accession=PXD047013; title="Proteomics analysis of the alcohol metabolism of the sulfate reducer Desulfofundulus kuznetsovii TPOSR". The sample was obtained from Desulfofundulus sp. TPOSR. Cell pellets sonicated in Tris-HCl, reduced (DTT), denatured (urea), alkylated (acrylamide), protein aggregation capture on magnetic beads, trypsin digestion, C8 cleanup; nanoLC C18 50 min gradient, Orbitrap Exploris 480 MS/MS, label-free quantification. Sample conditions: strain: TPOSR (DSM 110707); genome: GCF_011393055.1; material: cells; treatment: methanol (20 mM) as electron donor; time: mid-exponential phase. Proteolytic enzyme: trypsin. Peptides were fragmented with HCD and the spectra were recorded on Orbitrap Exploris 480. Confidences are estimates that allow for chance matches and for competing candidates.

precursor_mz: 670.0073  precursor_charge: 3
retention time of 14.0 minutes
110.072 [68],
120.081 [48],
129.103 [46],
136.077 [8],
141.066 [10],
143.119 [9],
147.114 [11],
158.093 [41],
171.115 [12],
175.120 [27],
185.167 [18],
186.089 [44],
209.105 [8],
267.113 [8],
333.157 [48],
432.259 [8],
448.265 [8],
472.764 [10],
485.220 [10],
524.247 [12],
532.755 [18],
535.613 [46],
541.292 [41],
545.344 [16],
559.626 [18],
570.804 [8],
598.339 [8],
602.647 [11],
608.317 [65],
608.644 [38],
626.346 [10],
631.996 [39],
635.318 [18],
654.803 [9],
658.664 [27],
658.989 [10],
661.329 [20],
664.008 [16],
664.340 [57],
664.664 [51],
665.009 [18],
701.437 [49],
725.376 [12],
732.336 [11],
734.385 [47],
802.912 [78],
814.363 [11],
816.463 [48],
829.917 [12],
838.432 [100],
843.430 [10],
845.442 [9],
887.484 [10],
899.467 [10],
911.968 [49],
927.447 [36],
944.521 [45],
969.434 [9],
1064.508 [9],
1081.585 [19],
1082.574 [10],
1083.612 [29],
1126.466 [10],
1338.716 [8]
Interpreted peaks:
838.43: y(15)^2
802.91: y(14)^2
110.07: immonium H
608.32: y(16)^3
664.34: parent-NH3^3
701.44: y(6)
911.97: y(16)^2
120.08: immonium F
816.46: y(7)
333.16: b(3)
734.39: y(13)^2
944.52: y(8)
186.09: b(2)
158.09: a(2)
541.29: y(9)^2
632.00: y(17)^3
927.45: b(9)
175.12: y(1)
1081.59: y(9)
532.76: b(10)^2
545.34: y(4)
664.01: parent-H2O^3
725.38: y(13)-H2O^2
171.12: int GI
829.92: y(15)-NH3^2
814.36: b(8)
732.34: b(14)^2
485.22: int FAHE
472.76: y(8)^2
626.35: y(11)^2
143.12: int GI-CO
1064.51: b(10)
1338.72: y(12)
432.26: y(3)
209.11: int AH
Suggested sequence: NAFAHESGIHQDGVLKER
Confidence: firm
Runners-up: none in contention
PTMs: none | Chemical formula: C86H134N28O28 | Share of listed intensity explained: 69% | Cleavages seen: 15 of 17 | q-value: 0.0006 | Neutral mass: 2007.000 Da